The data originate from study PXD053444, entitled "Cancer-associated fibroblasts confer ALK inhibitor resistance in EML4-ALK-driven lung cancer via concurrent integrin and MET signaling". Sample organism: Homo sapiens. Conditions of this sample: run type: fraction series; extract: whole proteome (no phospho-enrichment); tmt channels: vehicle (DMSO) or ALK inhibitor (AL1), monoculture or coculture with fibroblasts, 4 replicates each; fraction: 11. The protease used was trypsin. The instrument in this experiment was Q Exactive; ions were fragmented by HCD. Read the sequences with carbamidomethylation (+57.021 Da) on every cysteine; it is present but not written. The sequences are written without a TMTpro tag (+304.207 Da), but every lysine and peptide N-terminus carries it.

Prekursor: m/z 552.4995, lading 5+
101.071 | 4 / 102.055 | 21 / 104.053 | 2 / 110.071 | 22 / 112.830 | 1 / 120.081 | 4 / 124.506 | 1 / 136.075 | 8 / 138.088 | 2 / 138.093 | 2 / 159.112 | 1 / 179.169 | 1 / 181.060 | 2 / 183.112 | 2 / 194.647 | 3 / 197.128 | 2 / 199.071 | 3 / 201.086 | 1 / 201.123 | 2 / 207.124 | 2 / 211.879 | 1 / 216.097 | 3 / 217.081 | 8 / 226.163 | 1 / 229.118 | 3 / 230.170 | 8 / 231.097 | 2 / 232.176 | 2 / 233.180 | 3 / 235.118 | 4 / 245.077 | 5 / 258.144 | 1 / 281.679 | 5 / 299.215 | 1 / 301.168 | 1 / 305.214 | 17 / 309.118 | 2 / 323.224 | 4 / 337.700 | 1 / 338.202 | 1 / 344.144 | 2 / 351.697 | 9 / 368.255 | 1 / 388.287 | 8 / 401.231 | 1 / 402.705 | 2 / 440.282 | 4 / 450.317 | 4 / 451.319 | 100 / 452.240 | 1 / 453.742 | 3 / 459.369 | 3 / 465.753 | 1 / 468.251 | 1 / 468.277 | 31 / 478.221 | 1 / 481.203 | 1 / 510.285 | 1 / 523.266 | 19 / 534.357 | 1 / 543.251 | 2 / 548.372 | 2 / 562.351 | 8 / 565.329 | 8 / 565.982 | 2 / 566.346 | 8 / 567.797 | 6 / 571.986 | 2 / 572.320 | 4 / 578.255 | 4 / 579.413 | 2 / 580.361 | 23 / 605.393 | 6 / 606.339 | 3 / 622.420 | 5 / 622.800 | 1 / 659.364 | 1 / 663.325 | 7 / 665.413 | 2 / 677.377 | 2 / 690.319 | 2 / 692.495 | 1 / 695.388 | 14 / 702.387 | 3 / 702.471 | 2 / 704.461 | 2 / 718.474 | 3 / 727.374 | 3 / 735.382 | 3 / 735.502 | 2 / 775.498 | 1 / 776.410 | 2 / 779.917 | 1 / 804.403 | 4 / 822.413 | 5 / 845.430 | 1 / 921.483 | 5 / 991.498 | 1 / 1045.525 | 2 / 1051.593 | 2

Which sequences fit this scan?
YPHVEDYRRTVTEIDEK [high, 99%]

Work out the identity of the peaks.
102.055 (E immonium), 110.071 (H immonium), 136.075 (Y immonium), 183.112 (internal TV-H2O), 201.123 (internal TV), 207.124 (internal PH-CO), 217.081 (internal ED-CO), 226.163 (y1 2+), 229.118 (internal VE), 231.097 (internal TE), 235.118 (internal PH), 245.077 (internal ED), 281.679 (y2-H2O 2+), 305.214 (cleaved tag), 344.144 (internal VED), 351.697 (b3 2+), 401.231 (b4 2+), 440.282 (a1), 451.319 (y1), 465.753 (b5 2+), 468.277 (b1), 481.203 (internal HVED), 523.266 (b6 2+), 562.351 (y2-H2O), 565.329 (b2), 571.986 (y11 3+), 572.320 (y11 3+ 13C), 578.255 (internal PHVED), 580.361 (y2), 677.377 (y3-H2O), 695.388 (y3), 702.387 (b3), 1045.525 (b6)